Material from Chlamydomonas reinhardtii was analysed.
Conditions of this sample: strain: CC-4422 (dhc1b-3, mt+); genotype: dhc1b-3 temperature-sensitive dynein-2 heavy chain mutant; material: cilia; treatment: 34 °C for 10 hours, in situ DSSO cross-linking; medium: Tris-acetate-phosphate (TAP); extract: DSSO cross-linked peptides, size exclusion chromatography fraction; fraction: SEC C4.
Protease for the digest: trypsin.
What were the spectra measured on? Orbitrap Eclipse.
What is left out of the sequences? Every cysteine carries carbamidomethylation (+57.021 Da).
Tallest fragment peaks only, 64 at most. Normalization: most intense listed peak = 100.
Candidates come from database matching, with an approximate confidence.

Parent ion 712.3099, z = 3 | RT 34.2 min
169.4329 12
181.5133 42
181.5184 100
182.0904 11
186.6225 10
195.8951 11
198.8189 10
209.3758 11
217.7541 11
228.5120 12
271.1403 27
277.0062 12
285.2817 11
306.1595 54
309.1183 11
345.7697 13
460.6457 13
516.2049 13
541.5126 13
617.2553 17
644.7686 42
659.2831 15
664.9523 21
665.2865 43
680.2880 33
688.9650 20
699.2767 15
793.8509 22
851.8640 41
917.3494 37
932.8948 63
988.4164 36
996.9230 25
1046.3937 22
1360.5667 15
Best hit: AAQYDNLAGGKESMYDDMR
Chance of being right: 0.99
Formula: C88H135N25O33S2; Theoretical neutral mass: 2133.9096 Da; Precursor error: -0.8 ppm; Bonds covered: 9 of 18; Measured neutral mass: 2133.908 Da; Order not shown by the fragments: Y4-D5, N6-L7, G9-K11, S13-M14, Y15-D17, M18-R19
Fragment annotation: 306.1595 = y2, 699.2767 = y5, 917.3494 = y7, 1046.3937 = y8, 644.7686 = y11^2, 680.2880 = y12^2, 793.8509 = y14^2, 932.8948 = y16^2, 996.9230 = y17^2, 664.9523 = y17^3, 271.1403 = b3, 988.4164 = y17-NH3^2, 665.2865 = y17^3 iso1